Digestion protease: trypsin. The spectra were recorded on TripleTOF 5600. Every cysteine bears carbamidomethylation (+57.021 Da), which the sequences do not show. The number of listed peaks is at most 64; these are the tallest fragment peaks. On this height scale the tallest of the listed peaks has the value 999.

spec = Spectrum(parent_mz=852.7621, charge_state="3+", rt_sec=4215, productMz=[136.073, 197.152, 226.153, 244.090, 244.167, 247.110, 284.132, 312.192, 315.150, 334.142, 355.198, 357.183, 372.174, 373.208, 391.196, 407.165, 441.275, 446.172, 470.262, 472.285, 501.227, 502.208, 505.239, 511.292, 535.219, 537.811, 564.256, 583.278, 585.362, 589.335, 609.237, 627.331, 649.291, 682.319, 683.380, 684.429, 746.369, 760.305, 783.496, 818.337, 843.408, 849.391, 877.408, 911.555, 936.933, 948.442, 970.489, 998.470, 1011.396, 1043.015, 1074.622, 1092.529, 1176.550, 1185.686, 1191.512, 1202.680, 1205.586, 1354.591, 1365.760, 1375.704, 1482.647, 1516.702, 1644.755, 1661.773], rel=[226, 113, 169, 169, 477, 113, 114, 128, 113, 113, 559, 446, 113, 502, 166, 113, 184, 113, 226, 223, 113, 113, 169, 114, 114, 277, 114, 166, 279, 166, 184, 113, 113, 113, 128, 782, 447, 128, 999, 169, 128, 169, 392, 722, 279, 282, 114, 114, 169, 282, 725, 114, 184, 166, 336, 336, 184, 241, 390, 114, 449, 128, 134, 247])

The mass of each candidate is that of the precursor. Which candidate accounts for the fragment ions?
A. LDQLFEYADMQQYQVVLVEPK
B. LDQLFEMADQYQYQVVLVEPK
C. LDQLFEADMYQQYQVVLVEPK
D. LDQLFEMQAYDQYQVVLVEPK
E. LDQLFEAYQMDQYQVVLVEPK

LDQLFEMADQYQYQVVLVEPK, option B. Compare the matched b and y ions: 16 for A, 21 for B, 16 for C, 17 for D and 16 for E.

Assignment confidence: confident
Matched peaks: 136.073 immonium Y, 226.153 y2-18, 244.167 y2, 355.198 y3-18, 357.183 b3, 373.208 y3, 391.196 internal-YQV, 446.172 internal-MADQ, 470.262 b4, 472.285 y4, 537.811 y9^2, 585.362 y5, 683.380 y11^2, 684.429 y6, 746.369 b6, 783.496 y7, 877.408 b7, 911.555 y8, 948.442 b8, 970.489 y16^2, 1074.622 y9, 1191.512 b10, 1202.680 y10, 1354.591 b11, 1365.760 y11, 1482.647 b12